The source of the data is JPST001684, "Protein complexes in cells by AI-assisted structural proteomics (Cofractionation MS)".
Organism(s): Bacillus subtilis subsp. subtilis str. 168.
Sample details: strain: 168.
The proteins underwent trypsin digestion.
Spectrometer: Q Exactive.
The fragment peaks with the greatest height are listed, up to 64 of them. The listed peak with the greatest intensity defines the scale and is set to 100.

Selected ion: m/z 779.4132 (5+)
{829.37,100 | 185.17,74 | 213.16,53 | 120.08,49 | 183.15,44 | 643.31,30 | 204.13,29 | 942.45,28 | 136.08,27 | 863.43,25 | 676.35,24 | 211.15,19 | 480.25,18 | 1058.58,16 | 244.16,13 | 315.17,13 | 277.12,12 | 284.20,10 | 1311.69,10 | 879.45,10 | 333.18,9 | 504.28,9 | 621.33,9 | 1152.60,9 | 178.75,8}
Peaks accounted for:
m/z 120.08: immonium F
m/z 136.08: immonium Y
m/z 183.15: internal-IP-CO
m/z 185.17: a2
m/z 204.13: y2
m/z 211.15: internal-IP
m/z 213.16: b2
m/z 277.12: internal-FE
m/z 284.20: b3
m/z 315.17: y3-H2O
m/z 333.18: y3
m/z 480.25: y4
m/z 643.31: y5
m/z 829.37: y7
m/z 942.45: y8
m/z 1058.58: b10
m/z 1152.60: y10
Sequences that fit:
1) VIALDLHAPQIQGFFDIPIDHLMGVPILGEYFEGK, 90%
PTMs: none; Monoisotopic mass: 3892.0274 Da; Share of listed intensity explained: 83%; Bond coverage: 10 of 34; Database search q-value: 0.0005; Order not shown by the fragments: V1-I2, L4-Q10, I11-V25, P26-I27, G29-E30, G34-K35